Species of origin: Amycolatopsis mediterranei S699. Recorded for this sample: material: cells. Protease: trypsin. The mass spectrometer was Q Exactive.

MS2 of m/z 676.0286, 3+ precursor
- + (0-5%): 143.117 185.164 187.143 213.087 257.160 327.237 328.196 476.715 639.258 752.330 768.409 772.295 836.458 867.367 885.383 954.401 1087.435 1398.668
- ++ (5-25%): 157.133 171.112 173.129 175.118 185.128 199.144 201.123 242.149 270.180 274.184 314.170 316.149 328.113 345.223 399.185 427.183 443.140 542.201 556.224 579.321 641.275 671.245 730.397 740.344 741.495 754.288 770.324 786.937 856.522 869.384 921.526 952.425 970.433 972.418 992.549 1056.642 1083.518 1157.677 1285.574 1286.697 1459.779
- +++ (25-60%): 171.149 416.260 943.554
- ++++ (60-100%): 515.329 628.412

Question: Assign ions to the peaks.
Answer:
- internal VA-CO, 143.117
- internal VA, 171.112
- a2, 171.149
- internal LS-CO, 173.129
- y1, 175.118
- b2, 199.144
- internal LS, 201.123
- internal DP, 213.087
- internal VAA, 242.149
- y2-NH3, 257.160
- y2, 274.184
- b3, 314.170
- internal LSD, 316.149
- internal DPD, 328.113
- y3-NH3, 328.196
- y3, 345.223
- y4, 416.260
- internal VDPD, 427.183
- internal DPDD, 443.140
- y5, 515.329
- internal PDDVE, 556.224
- y6, 628.412
- b6, 641.275
- b7, 740.344
- y7, 741.495
- y8, 856.522
- b8, 869.384
- y9, 943.554
- b9-H2O, 952.425
- b9, 970.433
- y10, 1056.642
- b10, 1083.518
- y11, 1157.677
- b12, 1285.574
- b13, 1398.668

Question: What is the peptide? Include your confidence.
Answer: {"VVDPDDVETLSDLIVAAVR": "99%"}